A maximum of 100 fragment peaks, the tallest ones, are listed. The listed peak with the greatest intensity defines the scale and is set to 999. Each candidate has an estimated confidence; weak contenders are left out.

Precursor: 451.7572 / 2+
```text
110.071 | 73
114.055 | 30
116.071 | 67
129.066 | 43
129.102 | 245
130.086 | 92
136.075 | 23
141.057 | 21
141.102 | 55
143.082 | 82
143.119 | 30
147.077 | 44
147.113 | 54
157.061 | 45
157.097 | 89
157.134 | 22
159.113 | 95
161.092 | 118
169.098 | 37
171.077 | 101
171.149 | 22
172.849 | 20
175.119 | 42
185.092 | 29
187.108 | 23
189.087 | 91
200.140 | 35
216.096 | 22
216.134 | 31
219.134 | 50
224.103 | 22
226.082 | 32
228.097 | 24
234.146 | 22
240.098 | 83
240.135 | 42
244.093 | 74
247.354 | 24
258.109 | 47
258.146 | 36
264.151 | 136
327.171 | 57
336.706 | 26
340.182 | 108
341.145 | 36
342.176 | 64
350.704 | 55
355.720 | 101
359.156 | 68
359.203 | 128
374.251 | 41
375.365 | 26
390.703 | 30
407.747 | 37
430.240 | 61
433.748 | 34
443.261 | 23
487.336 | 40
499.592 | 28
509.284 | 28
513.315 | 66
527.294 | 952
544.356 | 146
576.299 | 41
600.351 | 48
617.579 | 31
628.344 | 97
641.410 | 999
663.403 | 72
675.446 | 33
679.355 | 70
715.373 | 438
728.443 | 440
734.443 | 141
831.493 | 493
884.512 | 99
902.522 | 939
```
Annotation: y1 +K = 147.113; y3 +AR = 374.251; y4 +L = 487.336; y5 +G = 544.356; y6 +P = 641.410; y7 +S = 728.443; b4 = 359.156; y1-H2O = 129.102; y1-NH3 = 130.086; y7-H2O²⁺ = 355.720; b2-H2O = 157.061; b3-H2O = 244.093; b4-H2O = 341.145; a2 = 147.077
Candidate sequences:
1. SSSPGLARK, 0.99
Modifications: none | Chemical formula: C37H67N13O13 | Calculated mass: 901.4981 Da | Mass error: +1.9 ppm | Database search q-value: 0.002 | Source protein: Zinc finger protein 106 (ZNF106, Q9H2Y7) | Location: 849-857 | Organism: Homo sapiens | Observed mass: 901.500 Da | Order not shown by the fragments: A7-R8
Probable second peptide in the scan: APAKKSTSL [z=2] - b2 = 169.098; y2 = 219.134; b3 = 240.135; y6 = 663.403; y7 = 734.443; y8 = 831.493

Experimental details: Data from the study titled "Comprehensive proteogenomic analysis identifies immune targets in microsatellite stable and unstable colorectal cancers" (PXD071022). Organism of origin: Homo sapiens. Conditions of this sample: material: primary tumor tissue (colon); clinical group: colorectal adenocarcinoma; extract: HLA class I peptides (W6/32 immunoprecipitation). The peptides were measured without protease digestion. Mass spectrometer: Orbitrap Ascend.